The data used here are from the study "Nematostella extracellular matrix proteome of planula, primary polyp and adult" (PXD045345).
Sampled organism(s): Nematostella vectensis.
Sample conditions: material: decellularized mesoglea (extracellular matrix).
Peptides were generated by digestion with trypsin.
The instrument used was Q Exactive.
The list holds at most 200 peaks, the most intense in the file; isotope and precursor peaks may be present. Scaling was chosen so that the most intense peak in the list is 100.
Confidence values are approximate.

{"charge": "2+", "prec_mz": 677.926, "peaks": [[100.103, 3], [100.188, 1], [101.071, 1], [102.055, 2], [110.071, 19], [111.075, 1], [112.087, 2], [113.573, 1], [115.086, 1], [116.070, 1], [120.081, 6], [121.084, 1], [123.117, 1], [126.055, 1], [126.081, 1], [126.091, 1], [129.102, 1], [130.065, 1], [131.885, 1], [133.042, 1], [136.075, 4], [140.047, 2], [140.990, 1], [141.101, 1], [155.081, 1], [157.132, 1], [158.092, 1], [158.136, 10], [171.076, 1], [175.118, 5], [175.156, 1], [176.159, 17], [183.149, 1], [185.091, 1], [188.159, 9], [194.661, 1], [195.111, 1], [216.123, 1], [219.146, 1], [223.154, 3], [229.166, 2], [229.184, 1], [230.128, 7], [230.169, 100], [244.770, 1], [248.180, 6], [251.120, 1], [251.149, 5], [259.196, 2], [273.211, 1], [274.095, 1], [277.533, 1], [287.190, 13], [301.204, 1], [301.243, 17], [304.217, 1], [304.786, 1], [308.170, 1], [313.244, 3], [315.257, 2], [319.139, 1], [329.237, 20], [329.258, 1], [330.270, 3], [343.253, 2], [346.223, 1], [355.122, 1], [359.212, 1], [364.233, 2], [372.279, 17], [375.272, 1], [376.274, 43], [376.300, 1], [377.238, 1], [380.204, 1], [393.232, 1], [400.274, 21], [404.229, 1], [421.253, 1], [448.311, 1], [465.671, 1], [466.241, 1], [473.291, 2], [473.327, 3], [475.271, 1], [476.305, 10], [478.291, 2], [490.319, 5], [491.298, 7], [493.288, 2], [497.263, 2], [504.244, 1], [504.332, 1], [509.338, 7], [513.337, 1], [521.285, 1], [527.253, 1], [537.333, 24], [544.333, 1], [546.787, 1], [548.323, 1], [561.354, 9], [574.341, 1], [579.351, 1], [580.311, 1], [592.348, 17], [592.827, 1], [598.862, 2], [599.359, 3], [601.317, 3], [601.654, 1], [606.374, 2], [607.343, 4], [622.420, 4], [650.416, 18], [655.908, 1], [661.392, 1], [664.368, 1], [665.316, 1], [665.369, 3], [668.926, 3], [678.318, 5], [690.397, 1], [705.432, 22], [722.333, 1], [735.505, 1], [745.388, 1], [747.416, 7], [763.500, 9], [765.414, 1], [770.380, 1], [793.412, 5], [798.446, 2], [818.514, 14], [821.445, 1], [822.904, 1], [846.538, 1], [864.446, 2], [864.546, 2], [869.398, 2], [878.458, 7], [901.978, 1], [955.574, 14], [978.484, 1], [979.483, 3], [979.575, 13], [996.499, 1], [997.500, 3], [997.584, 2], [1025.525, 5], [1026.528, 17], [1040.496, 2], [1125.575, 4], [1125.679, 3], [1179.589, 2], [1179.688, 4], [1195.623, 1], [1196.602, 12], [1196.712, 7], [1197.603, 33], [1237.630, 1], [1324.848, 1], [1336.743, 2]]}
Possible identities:
1. [+229.1629]-GIHLITDK[+229.1629] - 0.99
Modified residues: a TMT 6/10/11-plex tag on the N-terminus and a TMT 6/10/11-plex tag on K8
Intensity explained: 50%
Backbone bonds with an ion: 7 of 7
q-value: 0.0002
From protein: Uncharacterized protein (NEMVEDRAFT_v1g136349, A7SX60)
Location: 22-29
Species: Nematostella vectensis
Measured neutral mass: 1353.837 Da
Order not shown by the fragments: none
Peak annotations: 376.27 y1 | 491.30 y2 | 592.35 y3 | 705.43 y4 | 818.51 y5 | 955.57 y6 | 478.29 y6++ | 287.19 b1 | 400.27 b2 | 537.33 b3 | 650.42 b4 | 763.50 b5 | 864.55 b6 | 979.58 b7 | 473.29 y2-H2O | 574.34 y3-H2O | 846.54 b6-H2O | 259.20 a1 | 372.28 a2 | 509.34 a3 | 622.42 a4 | 735.51 a5 | 364.23 internal-IHL | 110.07 imm H | 230.17 intact tag | 111.08 imm H 13C